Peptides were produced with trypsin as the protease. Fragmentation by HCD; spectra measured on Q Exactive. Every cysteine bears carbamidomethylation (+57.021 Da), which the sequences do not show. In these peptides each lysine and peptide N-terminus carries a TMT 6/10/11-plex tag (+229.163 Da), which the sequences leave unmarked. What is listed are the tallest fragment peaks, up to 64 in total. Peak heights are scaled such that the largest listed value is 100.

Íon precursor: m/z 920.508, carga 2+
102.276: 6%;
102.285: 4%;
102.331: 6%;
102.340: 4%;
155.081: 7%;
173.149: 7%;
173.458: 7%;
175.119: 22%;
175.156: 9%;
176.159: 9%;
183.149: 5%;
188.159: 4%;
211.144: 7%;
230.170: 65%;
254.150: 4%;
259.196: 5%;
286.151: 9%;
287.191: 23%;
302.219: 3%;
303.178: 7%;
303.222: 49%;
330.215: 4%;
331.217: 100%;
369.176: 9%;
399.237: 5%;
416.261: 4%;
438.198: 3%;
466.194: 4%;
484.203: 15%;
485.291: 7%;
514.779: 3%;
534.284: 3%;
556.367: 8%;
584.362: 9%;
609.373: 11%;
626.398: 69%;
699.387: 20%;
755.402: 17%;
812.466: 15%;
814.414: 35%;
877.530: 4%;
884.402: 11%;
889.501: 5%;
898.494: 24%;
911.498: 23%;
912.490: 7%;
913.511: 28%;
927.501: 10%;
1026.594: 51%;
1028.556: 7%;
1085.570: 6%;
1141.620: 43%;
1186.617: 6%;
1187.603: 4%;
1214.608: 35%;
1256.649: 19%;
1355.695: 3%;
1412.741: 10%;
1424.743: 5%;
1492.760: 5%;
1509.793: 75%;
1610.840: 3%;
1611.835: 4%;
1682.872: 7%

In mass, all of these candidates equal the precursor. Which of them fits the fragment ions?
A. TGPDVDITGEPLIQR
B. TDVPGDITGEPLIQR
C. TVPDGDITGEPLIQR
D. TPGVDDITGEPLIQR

It is D, TPGVDDITGEPLIQR. In terms of matched b and y ions, the counts are 20 for A, 18 for B, 18 for C and 22 for D.

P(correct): 99%
Peak annotations: 155.08 internal PG, 175.12 y1+, 183.15 internal PL-CO, 211.14 internal PL, 230.17 tag ion, 254.15 internal PGV, 286.15 y2-NH3+, 303.18 y2+, 303.22 a1+, 331.22 b1+, 369.18 internal PGVD, 399.24 y3-NH3+, 416.26 y3+, 484.20 internal PGVDD, 485.29 b3+, 556.37 a4+, 584.36 b4+, 609.37 y5-NH3+, 626.40 y5+, 699.39 b5+, 755.40 y14++, 812.47 y7+, 814.41 b6+, 911.50 p-H2O++, 913.51 y8+, 927.50 b7+, 1026.59 y9+, 1028.56 b8+, 1085.57 b9+, 1141.62 y10+, 1186.62 a10+, 1214.61 b10+, 1256.65 y11+, 1412.74 y13+, 1424.74 b12+, 1492.76 y14-NH3+, 1509.79 y14+